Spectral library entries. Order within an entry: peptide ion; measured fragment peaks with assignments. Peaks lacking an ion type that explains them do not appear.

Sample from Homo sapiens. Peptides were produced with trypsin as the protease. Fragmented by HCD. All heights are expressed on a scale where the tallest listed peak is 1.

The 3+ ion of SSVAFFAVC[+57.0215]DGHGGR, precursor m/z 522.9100
110.072 : 0.099 "imm(H)"
120.081 : 1.000 "imm(F)"
143.118 : 0.229 "int(VA-CO)"
147.077 : 0.227 "a2"
157.061 : 0.092 "b2-H2O"
159.113 : 0.090 "int(SV-CO)"
171.113 : 0.165 "int(VA)"
175.072 : 0.283 "b2"
175.119 : 0.085 "y1"
187.108 : 0.068 "int(SV)"
191.118 : 0.354 "int(AF-CO)"
219.113 : 0.438 "int(AF)"
256.130 : 0.622 "b3-H2O"
267.150 : 0.303 "int(FF-CO)"
274.140 : 0.235 "b3"
289.162 : 0.180 "y3"
295.145 : 0.248 "int(FF)"
318.182 : 0.090 "int(VAF)"
345.176 : 0.109 "b4"
366.182 : 0.338 "int(AFF)"
426.223 : 0.077 "y4"
437.220 : 0.061 "int(AFFA)"
483.242 : 0.418 "y5"
598.269 : 0.300 "y6"
741.282 : 0.061 "y7-NH3"
758.301 : 0.831 "y7"
857.370 : 0.466 "y8"
928.407 : 0.477 "y9"
1075.474 : 0.169 "y10"
Confidence: 0.99